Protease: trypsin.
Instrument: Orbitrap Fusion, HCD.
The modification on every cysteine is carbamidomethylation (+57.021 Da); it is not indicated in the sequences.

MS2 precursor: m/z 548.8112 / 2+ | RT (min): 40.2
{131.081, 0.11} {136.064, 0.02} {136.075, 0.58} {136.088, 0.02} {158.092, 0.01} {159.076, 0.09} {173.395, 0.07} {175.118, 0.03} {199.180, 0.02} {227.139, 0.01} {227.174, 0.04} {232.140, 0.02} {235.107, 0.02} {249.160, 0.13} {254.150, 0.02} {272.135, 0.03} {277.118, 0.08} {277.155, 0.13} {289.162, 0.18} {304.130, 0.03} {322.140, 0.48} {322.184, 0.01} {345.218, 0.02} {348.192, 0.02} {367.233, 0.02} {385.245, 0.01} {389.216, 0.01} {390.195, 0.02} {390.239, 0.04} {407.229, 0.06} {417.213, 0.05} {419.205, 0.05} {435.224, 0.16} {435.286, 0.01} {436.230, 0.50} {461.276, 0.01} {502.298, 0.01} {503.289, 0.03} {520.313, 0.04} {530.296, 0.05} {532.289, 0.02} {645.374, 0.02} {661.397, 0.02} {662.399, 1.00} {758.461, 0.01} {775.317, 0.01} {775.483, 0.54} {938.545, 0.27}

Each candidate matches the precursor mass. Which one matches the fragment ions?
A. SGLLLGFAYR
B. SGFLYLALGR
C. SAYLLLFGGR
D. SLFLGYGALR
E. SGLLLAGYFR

It's C: SAYLLLFGGR.

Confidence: very high
What each peak is: {"a2": 131.081, "Y immonium": 136.075, "y1-NH3": 158.092, "b2": 159.076, "y1": 175.118, "internal LL-CO": 199.180, "internal LL": 227.174, "y2": 232.140, "internal AY": 235.107, "internal YL-CO": 249.160, "y3-NH3": 272.135, "internal YL": 277.155, "y3": 289.162, "b3-H2O": 304.130, "b3": 322.140, "internal AYL": 348.192, "internal YLL": 390.239, "a4": 407.229, "b4-H2O": 417.213, "y4-NH3": 419.205, "b4": 435.224, "y4": 436.230, "internal AYLL": 461.276, "b5-H2O": 530.296, "y5-NH3": 532.289, "y6-NH3": 645.374, "b6": 661.397, "y6": 662.399, "y7-NH3": 758.461, "y7": 775.483, "y8": 938.545}